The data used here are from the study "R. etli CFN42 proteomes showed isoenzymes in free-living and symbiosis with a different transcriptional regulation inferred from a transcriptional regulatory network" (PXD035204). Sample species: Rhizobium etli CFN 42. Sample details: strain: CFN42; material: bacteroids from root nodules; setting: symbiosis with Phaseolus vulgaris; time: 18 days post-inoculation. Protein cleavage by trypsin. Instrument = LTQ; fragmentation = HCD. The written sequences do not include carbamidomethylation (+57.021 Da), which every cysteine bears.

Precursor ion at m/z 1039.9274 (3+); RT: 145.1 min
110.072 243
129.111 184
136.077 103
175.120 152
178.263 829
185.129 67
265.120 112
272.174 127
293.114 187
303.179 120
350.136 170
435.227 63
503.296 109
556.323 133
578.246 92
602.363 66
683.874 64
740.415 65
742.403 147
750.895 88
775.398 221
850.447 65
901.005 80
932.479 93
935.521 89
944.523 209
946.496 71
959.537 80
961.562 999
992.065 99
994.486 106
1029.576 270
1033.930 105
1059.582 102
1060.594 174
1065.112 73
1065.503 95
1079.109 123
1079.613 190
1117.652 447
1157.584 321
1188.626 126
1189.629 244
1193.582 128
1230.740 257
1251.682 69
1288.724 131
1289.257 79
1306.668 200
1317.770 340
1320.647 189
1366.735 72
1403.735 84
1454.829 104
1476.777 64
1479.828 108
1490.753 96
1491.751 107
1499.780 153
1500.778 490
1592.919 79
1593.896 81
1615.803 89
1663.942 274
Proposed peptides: {"IAEEVNASTRPVVLIAHSLGVPSAIHAIPR": "90%"}
PTMs: none; Chemical formula: C139H233N41O40; Explained intensity: 43%; From protein: Serine hydrolase family protein (NXC12_CH02322, A0AAN1BG57); Position in protein: 53-82; Observed mass: 3116.760 Da
Fragment annotation: {"y9": 961.562, "y11": 1117.652, "y13": 1317.770, "b16": 1663.942, "b20++": 1029.576, "y12": 1230.740, "imm. H": 110.072, "b18++": 944.523, "b21++ M+1": 1079.613, "y1": 175.120, "y2": 272.174, "b21++": 1079.109, "b14": 1479.828, "parent-H2O+++": 1033.930, "y14": 1454.829, "b19-H2O++": 992.065, "b18-H2O++": 935.521, "b17++": 901.005, "b15": 1592.919, "b13": 1366.735, "b2": 185.129, "b14++": 740.415, "b13++": 683.874}
Probably co-isolated: YEGLDPDVETQDIVTVAGR, 2+, precursor 1039.01. Ions: b2 293.114, y3 303.179, b3 350.136, y5 503.296, b5 578.246, y6 602.363, y10 1059.582, y11 1188.626, y14 1499.780